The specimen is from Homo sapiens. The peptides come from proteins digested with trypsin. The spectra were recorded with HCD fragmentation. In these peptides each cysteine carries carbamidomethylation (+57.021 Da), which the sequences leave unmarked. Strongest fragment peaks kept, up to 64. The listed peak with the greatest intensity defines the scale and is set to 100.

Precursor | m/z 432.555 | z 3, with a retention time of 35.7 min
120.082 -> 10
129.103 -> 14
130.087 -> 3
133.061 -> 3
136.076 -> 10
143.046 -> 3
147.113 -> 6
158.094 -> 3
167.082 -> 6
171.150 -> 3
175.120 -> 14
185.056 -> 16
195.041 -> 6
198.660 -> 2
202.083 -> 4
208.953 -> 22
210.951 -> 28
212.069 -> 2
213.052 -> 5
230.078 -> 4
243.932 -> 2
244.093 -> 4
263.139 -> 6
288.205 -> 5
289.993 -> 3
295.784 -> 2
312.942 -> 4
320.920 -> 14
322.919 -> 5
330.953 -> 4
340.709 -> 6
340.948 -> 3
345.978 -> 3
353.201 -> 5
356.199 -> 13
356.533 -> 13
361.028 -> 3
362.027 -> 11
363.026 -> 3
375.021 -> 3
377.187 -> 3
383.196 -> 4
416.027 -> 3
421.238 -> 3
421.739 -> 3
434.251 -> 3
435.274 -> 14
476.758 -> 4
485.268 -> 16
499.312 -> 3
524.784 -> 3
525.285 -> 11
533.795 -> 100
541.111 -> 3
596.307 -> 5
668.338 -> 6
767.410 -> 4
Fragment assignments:
175.120: y1
288.205: y2
435.274: y3
421.238: y6++
485.268: y7++
533.795: y8++
356.199: y8+++
230.078: b2
158.094: y1-NH3
668.338: y5-NH3
476.758: y7-NH3++
524.784: y8-H2O++
525.285: y8-NH3++
212.069: b2-H2O
213.052: b2-NH3
202.083: a2
120.082: F immonium
136.076: Y immonium
356.533: y8+++ M+1
Candidates, best first:
- DNPQRSYFLR, probability 0.99
Molecular formula: C57H86N18O17; Bonds covered: 6 of 9; Species: Homo sapiens